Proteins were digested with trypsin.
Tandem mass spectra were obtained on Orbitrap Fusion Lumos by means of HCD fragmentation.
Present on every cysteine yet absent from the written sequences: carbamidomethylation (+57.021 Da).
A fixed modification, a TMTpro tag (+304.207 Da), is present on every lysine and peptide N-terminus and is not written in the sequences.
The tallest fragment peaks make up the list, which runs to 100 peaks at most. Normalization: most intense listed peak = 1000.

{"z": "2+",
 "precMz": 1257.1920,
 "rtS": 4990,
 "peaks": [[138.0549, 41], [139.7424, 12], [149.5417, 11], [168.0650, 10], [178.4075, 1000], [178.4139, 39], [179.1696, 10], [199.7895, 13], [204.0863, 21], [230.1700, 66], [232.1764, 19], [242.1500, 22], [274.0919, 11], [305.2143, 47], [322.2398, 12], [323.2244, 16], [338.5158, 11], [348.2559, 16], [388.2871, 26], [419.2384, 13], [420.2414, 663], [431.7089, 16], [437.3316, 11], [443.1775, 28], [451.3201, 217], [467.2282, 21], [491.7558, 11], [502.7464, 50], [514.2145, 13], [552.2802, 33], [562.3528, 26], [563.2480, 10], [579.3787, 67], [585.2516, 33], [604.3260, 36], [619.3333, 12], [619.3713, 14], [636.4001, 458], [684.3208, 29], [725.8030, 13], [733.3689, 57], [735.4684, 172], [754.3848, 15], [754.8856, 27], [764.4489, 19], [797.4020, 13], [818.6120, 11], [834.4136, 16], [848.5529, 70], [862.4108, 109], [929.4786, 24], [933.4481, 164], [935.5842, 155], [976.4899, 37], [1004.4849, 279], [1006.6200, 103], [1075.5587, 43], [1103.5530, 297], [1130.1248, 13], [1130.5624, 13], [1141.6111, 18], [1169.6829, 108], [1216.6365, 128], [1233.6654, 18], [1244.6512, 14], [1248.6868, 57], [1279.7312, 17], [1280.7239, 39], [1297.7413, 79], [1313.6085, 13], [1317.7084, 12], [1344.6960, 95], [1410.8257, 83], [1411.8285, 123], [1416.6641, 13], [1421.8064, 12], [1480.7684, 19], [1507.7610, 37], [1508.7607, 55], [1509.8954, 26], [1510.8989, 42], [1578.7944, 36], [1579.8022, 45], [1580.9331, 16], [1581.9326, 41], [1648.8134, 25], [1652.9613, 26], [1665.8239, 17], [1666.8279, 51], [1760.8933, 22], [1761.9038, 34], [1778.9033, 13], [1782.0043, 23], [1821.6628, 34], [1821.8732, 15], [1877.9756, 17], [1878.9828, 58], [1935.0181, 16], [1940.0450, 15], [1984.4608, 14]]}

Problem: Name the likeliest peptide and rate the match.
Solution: DPSEEAAVLQYASLVGQK
Conf.: 0.99

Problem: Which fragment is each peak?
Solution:
242.15 → int LQ
305.21 → intact tag
420.24 → b1
443.18 → int PSEE
451.32 → y1
514.21 → int PSEEA
562.35 → y2-NH3
579.38 → y2
585.25 → int PSEEAA
604.33 → b3
619.37 → y3-NH3
636.40 → y3
733.37 → b4
735.47 → y4
834.41 → a5
848.55 → y5
862.41 → b5
933.45 → b6
935.58 → y6
976.49 → a7
1004.48 → b7
1006.62 → y7
1075.56 → a8
1103.55 → b8
1169.68 → y8
1216.64 → b9
1248.69 → parent-NH3²⁺
1279.73 → y9-H2O
1280.72 → y9-NH3
1297.74 → y9
1344.70 → b10
1410.83 → y10
1411.83 → y10 13C
1507.76 → b11
1508.76 → b11 13C
1509.90 → y11
1510.90 → y11 13C
1578.79 → b12
1579.80 → b12 13C
1580.93 → y12
1648.81 → b13-NH3
1665.82 → b13
1760.89 → b14-H2O
1761.90 → b14-H2O 13C
1778.90 → b14
1877.98 → b15
1935.02 → b16

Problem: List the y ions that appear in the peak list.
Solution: y1, y2, y3, y4, y5, y6, y7, y8, y9, y10, y11 and y12.

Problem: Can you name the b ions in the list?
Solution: b1, b3, b4, b5, b6, b7, b8, b9, b10, b11, b12, b13, b14, b15 and b16.

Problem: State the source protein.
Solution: Arginyl-tRNA--protein transferase 1 (ATE1, O95260), residues 491 to 508.

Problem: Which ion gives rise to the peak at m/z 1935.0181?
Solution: Identity of m/z 1935.0181: b16 - the first 16 residues (DPSEEAAVLQYASLVG), charge 1+.